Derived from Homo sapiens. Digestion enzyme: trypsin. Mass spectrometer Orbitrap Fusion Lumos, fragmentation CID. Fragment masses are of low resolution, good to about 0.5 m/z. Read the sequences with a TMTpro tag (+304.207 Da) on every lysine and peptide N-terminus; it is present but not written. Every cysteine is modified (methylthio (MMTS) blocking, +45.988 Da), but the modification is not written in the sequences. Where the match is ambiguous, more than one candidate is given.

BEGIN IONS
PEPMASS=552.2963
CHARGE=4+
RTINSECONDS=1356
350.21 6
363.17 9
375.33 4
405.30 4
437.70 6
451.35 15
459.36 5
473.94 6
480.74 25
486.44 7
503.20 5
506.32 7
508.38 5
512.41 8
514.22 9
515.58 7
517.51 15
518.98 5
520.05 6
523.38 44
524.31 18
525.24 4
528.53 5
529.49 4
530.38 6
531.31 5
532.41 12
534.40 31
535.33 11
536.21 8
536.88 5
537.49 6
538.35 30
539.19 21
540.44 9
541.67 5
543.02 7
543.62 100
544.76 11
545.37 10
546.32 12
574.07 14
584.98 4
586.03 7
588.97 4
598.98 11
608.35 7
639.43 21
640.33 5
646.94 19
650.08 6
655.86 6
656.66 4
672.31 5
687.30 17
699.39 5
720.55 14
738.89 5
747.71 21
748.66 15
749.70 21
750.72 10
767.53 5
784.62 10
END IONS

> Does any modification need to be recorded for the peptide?
No.

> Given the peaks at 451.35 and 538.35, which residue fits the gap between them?
The gap is 87.00, which matches serine (S), residue mass 87.03.

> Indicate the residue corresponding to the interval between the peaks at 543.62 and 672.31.
It works out to 128.69, which fits glutamate (E) (residue mass 129.04).

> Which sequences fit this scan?
HTEHHLHNEQTSK (99%)

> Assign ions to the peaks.
451.35: y1, 523.38: b10^3, 538.35: y2, 543.62: b2, 544.76: b2 iso1, 598.98: b7^2, 639.43: y3, 640.33: y3 iso1, 672.31: b3, 720.55: b9^2, 767.53: y4, 784.62: b10^2

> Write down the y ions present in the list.
y1, y2, y3 and y4.

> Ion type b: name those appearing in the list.
b2, b3, b7, b9 and b10.

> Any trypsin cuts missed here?
Zero missed sites.